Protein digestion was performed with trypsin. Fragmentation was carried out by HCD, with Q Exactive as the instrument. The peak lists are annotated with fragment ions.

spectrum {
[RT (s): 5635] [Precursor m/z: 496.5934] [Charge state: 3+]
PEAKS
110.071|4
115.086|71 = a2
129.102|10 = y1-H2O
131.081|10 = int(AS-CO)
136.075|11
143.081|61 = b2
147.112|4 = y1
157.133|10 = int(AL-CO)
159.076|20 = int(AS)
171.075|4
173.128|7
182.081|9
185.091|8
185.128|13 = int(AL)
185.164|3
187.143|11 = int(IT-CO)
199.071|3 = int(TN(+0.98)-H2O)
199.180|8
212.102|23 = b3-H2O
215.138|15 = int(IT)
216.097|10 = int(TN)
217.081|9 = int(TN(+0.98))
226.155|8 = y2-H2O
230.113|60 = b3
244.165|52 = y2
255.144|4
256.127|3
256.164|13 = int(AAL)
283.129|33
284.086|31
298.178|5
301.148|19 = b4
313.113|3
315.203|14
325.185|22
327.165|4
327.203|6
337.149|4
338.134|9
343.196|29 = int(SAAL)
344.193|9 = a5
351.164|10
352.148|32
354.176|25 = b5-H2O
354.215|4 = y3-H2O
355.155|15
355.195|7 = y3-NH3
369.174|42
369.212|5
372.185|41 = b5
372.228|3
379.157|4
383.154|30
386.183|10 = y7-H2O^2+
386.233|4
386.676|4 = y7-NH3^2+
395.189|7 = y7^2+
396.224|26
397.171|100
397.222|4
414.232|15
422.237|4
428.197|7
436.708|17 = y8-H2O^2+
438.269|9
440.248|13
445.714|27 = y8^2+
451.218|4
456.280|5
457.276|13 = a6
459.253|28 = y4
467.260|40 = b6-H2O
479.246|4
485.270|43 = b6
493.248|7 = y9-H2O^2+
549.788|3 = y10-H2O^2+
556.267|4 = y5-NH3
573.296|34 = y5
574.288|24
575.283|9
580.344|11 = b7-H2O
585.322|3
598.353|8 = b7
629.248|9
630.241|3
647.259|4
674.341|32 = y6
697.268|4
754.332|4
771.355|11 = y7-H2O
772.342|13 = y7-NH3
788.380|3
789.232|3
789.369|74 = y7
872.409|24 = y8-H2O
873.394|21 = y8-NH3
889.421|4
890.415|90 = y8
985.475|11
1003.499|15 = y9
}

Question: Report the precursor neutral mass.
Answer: First m/z − 1.00728, then × 3: 1486.758 Da.

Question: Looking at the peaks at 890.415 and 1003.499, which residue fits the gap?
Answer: The gap is 113.084, which matches leucine or isoleucine (L/I), residue mass 113.084.

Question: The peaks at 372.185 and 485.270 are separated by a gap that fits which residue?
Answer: Gap 113.085: leucine or isoleucine (L/I), residue mass 113.084.

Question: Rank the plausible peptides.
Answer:
- AASAALITN(+0.98)TNSQPK - 95%